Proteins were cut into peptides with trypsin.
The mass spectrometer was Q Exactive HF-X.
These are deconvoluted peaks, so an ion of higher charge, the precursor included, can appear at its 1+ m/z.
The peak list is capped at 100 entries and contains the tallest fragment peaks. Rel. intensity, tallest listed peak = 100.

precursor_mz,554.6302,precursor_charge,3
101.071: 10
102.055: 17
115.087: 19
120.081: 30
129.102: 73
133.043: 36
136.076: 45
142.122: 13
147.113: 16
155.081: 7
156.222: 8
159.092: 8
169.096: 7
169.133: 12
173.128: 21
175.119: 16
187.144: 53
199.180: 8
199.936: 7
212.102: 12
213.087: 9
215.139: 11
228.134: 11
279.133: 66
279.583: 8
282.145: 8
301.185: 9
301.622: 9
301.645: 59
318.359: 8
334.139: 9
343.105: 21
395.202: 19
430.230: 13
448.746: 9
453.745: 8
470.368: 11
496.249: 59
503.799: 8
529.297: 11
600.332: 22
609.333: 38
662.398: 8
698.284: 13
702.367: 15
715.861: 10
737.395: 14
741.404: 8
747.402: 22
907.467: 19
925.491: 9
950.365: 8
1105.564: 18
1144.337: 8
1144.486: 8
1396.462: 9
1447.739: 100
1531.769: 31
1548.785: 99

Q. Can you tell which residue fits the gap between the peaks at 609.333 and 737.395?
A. The observed gap, 128.062, agrees with the residue mass of glutamine (Q), 128.059.

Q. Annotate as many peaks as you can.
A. imm. Q 101.071, imm. Y 136.076, imm. W 159.092, y1 175.119, a2 187.144, b2 215.139, internal PSP 282.145, y3 395.202, internal SQIT 430.230, y4 496.249, y5 609.333, y12-NH3²⁺ 715.861, y6 737.395, b6 741.404, b8-H2O 907.467, b8 925.491, y10 1105.564, y12 1447.739, y13-NH3 1531.769, y13 1548.785

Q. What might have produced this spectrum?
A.
1. ITWRPSPSQITGYR | very strong, 99%

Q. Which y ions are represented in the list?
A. y1, y3, y4, y5, y6, y10, y12 and y13.

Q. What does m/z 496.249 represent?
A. The peak at m/z 496.249 belongs to y4, i.e. the last 4 residues (TGYR), charge 1+.